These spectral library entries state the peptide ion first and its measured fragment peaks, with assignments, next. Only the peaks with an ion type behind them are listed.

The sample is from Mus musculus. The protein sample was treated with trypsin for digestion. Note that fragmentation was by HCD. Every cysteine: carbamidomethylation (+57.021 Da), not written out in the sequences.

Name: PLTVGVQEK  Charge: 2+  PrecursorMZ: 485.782
101.071	54	Imm-Q
102.055	18	Imm-E
129.102	104	y1-H2O
130.086	47	y1-NH3
147.113	74	y1
157.097	31	internal VG
173.128	50	internal TV-CO
183.114	11	internal TV-H2O
183.149	999	a2
187.144	13	internal LT-CO
201.123	36	internal TV
211.144	332	b2
215.139	34	internal LT
228.134	17	internal VQ
240.097	13	internal QE-H2O
258.108	59	internal QE
258.144	110	y2-H2O
276.155	71	y2
285.155	57	internal GVQ
294.181	78	b3-H2O
312.191	129	b3
357.213	43	internal TVGV
371.228	14	internal LTVG
384.224	22	internal VGVQ
386.203	117	y3-H2O
387.187	133	y3-NH3
393.249	25	b4-H2O
404.213	138	y3
414.198	33	internal GVQE
428.250	23	y8-H2O^2+
450.270	21	b5-H2O
468.281	17	b5
476.776	75	parent-H2O^2+
503.282	56	y4
539.354	10	a6
543.276	16	y5-NH3
549.339	19	b6-H2O
560.303	366	y5
567.349	14	b6
659.371	233	y6
677.397	12	b7-H2O
742.409	36	y7-H2O
743.396	18	y7-NH3
760.418	718	y7
855.493	53	y8-H2O
873.502	263	y8
Chance of being right: 99%